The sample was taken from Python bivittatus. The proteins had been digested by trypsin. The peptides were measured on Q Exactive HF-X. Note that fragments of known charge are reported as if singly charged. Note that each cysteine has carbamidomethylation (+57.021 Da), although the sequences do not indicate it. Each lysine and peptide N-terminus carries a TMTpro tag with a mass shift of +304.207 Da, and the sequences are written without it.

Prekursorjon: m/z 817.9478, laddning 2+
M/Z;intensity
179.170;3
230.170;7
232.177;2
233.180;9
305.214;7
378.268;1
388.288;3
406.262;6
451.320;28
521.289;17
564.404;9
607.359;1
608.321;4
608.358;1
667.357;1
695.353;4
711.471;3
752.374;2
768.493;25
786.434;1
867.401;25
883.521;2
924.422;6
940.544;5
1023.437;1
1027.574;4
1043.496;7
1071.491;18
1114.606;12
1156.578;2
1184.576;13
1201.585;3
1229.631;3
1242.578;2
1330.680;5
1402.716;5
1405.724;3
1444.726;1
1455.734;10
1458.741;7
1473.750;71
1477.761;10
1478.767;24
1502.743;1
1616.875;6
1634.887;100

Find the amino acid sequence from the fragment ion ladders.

The neutral mass is 1633.881 Da for the 2+ precursor at m/z 817.9478.

y series from the C-terminal end, starting value H2O + H+ (19.018):
y1 451.320: +432.302 = K(+304.21)
y2 564.404: +113.084 = L/I
y3 711.471: +147.067 = F
y4 768.493: +57.022 = G
y5 883.521: +115.028 = D
y6 940.544: +57.023 = G
y7 1027.574: +87.030 = S
y8 1114.606: +87.032 = S
y9 1229.631: +115.025 = D
Gap from the last y ion to MH+: 405.26 = T with the terminal +304.21

b series, reading in from the N-terminus, initial value a proton (1.007):
b1 406.262: +405.255 = T with the terminal +304.21
b2 521.289: +115.027 = D
b3 608.321: +87.032 = S
b4 695.353: +87.032 = S
b5 752.374: +57.021 = G
b6 867.401: +115.027 = D
b7 924.422: +57.021 = G
b8 1071.491: +147.069 = F
b9 1184.576: +113.085 = L/I
From the final b ion to the whole peptide (MH+ minus water): 432.30 = K(+304.21)

Sequence matched: TDSSGDGFIK (theoretical mass 1633.881 Da). The ladders do not distinguish L from I.

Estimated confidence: firm, 99%
Fragment matches: 1634.887: p | 451.320: y1 | 867.401: b6 | 768.493: y4 | 1071.491: b8 | 521.289: b2 | 1184.576: b9 | 1114.606: y8 | 564.404: y2 | 1043.496: a8 | 305.214: intact tag | 924.422: b7 | 406.262: b1 | 940.544: y6 | 695.353: b4 | 1027.574: y7 | 608.321: b3 | 1229.631: y9 | 711.471: y3 | 883.521: y5 | 752.374: b5 | 1156.578: a9 | 667.357: a4 | 378.268: a1